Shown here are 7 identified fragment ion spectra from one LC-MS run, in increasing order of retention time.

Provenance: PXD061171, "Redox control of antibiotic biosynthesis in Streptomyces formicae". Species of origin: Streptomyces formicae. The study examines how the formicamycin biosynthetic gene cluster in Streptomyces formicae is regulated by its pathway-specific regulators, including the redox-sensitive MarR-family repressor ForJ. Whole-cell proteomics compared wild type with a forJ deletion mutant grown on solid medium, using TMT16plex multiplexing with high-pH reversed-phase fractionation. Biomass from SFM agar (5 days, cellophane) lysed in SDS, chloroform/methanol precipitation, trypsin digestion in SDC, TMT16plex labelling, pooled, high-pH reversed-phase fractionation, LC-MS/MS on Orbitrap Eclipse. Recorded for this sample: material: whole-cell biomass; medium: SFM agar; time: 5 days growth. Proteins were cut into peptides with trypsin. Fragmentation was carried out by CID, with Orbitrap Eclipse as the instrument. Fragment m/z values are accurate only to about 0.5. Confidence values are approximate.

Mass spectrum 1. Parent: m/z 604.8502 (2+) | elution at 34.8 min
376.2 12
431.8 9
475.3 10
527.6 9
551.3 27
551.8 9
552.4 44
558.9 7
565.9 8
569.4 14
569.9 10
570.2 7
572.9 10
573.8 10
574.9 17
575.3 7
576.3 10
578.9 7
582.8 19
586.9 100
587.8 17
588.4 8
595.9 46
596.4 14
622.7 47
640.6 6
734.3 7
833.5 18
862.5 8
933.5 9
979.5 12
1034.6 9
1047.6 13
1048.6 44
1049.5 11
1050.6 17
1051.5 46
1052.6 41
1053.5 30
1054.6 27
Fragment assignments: 734.3 is y(7) | 833.5 is y(8) +V | 376.2 is b(1) +(tmtpro)-A | 475.3 is b(2) +V | 576.3 is b(3) +T | 862.5 is b(6) +SQA | 933.5 is b(7) +A | 1034.6 is b(8) +T | 595.9 is prec-H2O 2+
Sequence: (tmtpro)-AVTSQAATR
Match confidence: 0.90
Modified residues: a TMTpro tag on the N-terminus
Elemental formula: C44[13C]7H90N14[15N]2O17
Monoisotopic mass: 1207.6845 Da
Bond coverage: 6 of 8
Protein match: Secreted protein (KY5_6695c, A0A291QJT7)
Precursor neutral mass: 1207.686 Da

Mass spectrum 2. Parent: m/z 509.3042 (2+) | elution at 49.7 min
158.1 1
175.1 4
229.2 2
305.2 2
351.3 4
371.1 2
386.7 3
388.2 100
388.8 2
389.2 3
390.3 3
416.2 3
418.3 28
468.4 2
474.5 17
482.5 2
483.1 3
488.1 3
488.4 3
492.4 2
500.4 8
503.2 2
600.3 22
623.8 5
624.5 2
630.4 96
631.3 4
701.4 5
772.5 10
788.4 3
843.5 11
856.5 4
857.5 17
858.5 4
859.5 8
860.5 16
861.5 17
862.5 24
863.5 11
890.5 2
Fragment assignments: 175.1 is y(1) +R | 388.2 is y(4) +AAA | 600.3 is y(6) +PD | 418.3 is b(1) +(tmtpro)-L | 630.4 is b(3) +PD | 701.4 is b(4) +A | 772.5 is b(5) +A | 843.5 is b(6) +A | 158.1 is y(1)-NH3 | 229.2 is y(2)-NH3 | 500.4 is prec-H2O 2+ | 631.3 is b(3) isotope
Sequence: (tmtpro)-LPDAAAR
Match confidence: 0.99
Modified residues: a TMTpro tag on the N-terminus
Elemental formula: C38[13C]7H77N11[15N]2O13
Monoisotopic mass: 1016.5939 Da
Bond coverage: 5 of 6
Precursor neutral mass: 1016.594 Da

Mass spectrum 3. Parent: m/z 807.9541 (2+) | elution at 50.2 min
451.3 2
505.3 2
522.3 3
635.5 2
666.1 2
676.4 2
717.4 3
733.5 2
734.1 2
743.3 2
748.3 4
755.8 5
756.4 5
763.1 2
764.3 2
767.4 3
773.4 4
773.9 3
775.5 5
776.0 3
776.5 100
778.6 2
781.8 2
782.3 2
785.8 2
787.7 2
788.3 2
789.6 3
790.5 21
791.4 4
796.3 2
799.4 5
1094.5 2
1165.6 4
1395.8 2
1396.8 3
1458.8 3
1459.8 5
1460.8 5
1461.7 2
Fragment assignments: 451.3 is y(1) +K(tmtpro) | 522.3 is y(2) +A | 635.5 is y(3) +I
Sequence: (tmtpro)-AEAM(ox)QEIAK(tmtpro)
Match confidence: 0.90
Modified residues: a TMTpro tag on the N-terminus, oxidation on M4 and a TMTpro tag on K9
Elemental formula: C57[13C]14H121N13[15N]4O22S
Monoisotopic mass: 1613.8944 Da
Bond coverage: 3 of 8
Precursor neutral mass: 1613.894 Da

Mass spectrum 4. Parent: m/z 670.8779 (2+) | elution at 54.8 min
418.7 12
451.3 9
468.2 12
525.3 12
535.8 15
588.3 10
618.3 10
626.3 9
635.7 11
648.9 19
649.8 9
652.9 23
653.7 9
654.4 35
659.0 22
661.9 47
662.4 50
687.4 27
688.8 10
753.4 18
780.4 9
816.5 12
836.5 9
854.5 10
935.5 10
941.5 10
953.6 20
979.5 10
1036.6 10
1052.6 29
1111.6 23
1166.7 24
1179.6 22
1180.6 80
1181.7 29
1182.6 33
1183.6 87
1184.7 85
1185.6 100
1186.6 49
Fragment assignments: 588.3 is y(5) | 687.4 is y(6) +V | 816.5 is y(7) +E | 979.5 is y(8) +Y | 525.3 is b(2) +(tmtpro)-GY | 654.4 is b(3) +E | 753.4 is b(4) +V | 854.5 is b(5) +T | 953.6 is b(6) +V | 1052.6 is b(7) +V | 1166.7 is b(8) +N | 836.5 is b(5)-H2O | 935.5 is b(6)-H2O | 626.3 is a(3) | 661.9 is prec-H2O 2+
Sequence: (tmtpro)-GYEVTVVNR
Match confidence: 0.99
Modified residues: a TMTpro tag on the N-terminus
Elemental formula: C53[13C]7H98N14[15N]2O18
Monoisotopic mass: 1339.7421 Da
Bond coverage: 8 of 8
Protein match: Pyridine nucleotide-disulfide oxidoreductase (KY5_6203c, A0A291QHN6)
Precursor neutral mass: 1339.741 Da

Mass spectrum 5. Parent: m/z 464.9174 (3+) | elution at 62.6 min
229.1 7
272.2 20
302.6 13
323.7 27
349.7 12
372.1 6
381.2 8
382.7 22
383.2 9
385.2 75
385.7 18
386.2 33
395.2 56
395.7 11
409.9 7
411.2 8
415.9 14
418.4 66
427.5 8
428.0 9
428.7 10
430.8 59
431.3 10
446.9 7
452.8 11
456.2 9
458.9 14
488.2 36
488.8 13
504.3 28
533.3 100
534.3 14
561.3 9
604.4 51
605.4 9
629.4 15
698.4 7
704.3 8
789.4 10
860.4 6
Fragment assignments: 272.2 is y(2) +PR | 533.3 is y(4) +FN | 604.4 is y(5) +A | 302.6 is y(5) 2+ | 382.7 is y(6) 2+ +C(cam) | 411.2 is y(7) 2+ +G | 488.2 is y(9) 2+ +PG | 418.4 is b(1) +(tmtpro)-I | 629.4 is b(4) +PGG | 789.4 is b(5) +C(cam) | 395.2 is b(5) 2+ | 860.4 is b(6) +A | 430.8 is b(6) 2+ | 504.3 is b(7) 2+ +F | 561.3 is b(8) 2+ +N | 458.9 is prec-H2O 3+ | 534.3 is y(4) isotope | 605.4 is y(5) isotope
Sequence: (tmtpro)-IPGGC(cam)AFNPR
Match confidence: 0.99
Modified residues: a TMTpro tag on the N-terminus and carbamidomethylation on C5
Elemental formula: C55[13C]7H98N16[15N]2O16S
Monoisotopic mass: 1391.7304 Da
Bond coverage: 7 of 9
Protein match: Oligopeptide transport system permease protein OppB (KY5_5214, A0A291QF49)
Precursor neutral mass: 1391.730 Da

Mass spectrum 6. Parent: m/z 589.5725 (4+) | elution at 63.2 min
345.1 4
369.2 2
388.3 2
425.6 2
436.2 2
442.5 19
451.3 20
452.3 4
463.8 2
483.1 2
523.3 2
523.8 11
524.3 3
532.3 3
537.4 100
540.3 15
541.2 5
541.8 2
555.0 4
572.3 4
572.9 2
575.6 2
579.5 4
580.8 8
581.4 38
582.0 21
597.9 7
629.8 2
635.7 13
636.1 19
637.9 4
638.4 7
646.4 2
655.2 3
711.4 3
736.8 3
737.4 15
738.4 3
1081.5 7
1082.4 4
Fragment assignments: 451.3 is y(1) +K(tmtpro) | 442.5 is y(2) 2+ +K(tmtpro) | 523.8 is y(3) 2+ +Y | 581.4 is y(4) 2+ +D | 637.9 is y(5) 2+ +I | 540.3 is y(9) 3+ | 436.2 is b(1) +(tmtpro)-M | 523.3 is b(2) +S | 737.4 is b(4) +DV | 1081.5 is b(8) | 597.9 is b(9) 2+ +I | 655.2 is b(10) 2+ +D | 736.8 is b(11) 2+ +Y | 532.3 is b(8)-H2O 2+ | 646.4 is b(10)-H2O 2+ | 452.3 is y(1) isotope | 738.4 is b(4) isotope | 1082.4 is b(8) isotope
Sequence: (tmtpro)-MSDVGDGDIDYK(tmtpro)K(tmtpro)
Match confidence: 0.99
Modified residues: a TMTpro tag on the N-terminus, a TMTpro tag on K12 and a TMTpro tag on K13
Elemental formula: C84[13C]21H170N18[15N]6O33S
Monoisotopic mass: 2354.2609 Da
Bond coverage: 8 of 12
Protein match: Xylose isomerase-like TIM barrel domain-containing protein (KY5_6940, A0A291QK58)
Precursor neutral mass: 2354.261 Da

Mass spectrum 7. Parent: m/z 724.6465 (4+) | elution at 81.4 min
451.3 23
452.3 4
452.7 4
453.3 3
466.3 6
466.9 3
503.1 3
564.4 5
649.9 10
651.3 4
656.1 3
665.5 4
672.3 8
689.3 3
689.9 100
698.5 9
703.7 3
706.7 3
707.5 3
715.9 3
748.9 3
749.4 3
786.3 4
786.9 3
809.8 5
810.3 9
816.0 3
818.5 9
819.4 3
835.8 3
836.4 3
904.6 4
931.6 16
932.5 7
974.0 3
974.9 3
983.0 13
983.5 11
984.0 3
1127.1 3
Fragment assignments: 451.3 is y(1) +K(tmtpro) | 564.4 is y(2) +L | 665.5 is y(3) +T | 904.6 is y(6) +PAA | 698.5 is y(11) 2+ | 983.0 is y(16) 2+ | 818.5 is b(5) | 931.6 is b(6) +I | 452.3 is y(1) isotope | 932.5 is b(6) isotope
Sequence: (tmtpro)-VDAVEIPDDQNAVASYPAATLK(tmtpro)
Match confidence: 0.90
Modified residues: a TMTpro tag on the N-terminus and a TMTpro tag on K22
Elemental formula: C116[13C]14H209N27[15N]4O42
Monoisotopic mass: 2894.5522 Da
Bond coverage: 7 of 21
Protein match: Molybdenum ABC transporter, periplasmic molybdenum-binding protein ModA (KY5_2512c, A0A291Q6W7)
Precursor neutral mass: 2894.557 Da